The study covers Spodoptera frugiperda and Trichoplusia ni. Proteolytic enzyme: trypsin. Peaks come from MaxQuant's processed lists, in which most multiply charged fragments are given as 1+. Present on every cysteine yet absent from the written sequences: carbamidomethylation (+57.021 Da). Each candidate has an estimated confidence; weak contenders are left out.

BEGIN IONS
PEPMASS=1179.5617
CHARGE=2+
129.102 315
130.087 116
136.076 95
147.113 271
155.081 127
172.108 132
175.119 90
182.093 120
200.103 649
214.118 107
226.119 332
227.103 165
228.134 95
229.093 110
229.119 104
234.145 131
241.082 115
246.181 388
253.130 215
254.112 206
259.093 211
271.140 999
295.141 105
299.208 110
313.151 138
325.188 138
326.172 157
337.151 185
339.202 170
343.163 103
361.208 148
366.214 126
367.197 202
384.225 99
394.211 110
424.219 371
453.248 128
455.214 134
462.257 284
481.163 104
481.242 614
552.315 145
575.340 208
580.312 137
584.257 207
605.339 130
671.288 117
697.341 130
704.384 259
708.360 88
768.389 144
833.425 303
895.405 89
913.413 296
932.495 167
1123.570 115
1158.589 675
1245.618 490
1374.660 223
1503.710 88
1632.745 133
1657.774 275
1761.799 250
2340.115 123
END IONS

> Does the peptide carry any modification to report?
No reportable modification.

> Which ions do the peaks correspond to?
y1 +K 147.113; y2 +V 246.181; y3 +D 361.208; y4 +T 462.257; y5 +L 575.340; y6 +E 704.384; y7 +E 833.425; y8 +V 932.495; y10 +PE 1158.589; y11 +S 1245.618; y12 +E 1374.660; y13 +E 1503.710; y14 +E 1632.745; y15 +E 1761.799; b2 +QA 200.103; b3 +A 271.140; b4 +L 384.225; y1-H2O 129.102; y1-NH3 130.087; b2-H2O 182.093; b3-H2O 253.130; b3-NH3 254.112; b4-H2O 366.214; b4-NH3 367.197; b5-NH3 424.219; b6-NH3 481.242; b7-NH3 580.312; a2 172.108; internal-GGV 214.118; internal-PE 227.103; internal-LGG 228.134; internal-VE 229.119; internal-EE-H2O 241.082; internal-EE 259.093; internal-PEV 326.172; internal-GGVE 343.163; internal-PEVE 455.214; internal-PEVEE 584.257; internal-PEVEEL 697.341

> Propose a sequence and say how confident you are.
* QAALGGVEEEESPEVEELTDVK - very strong

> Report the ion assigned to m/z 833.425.
You are looking at y7 at m/z 833.425, which corresponds to the last 7 residues (EELTDVK), charge 1+.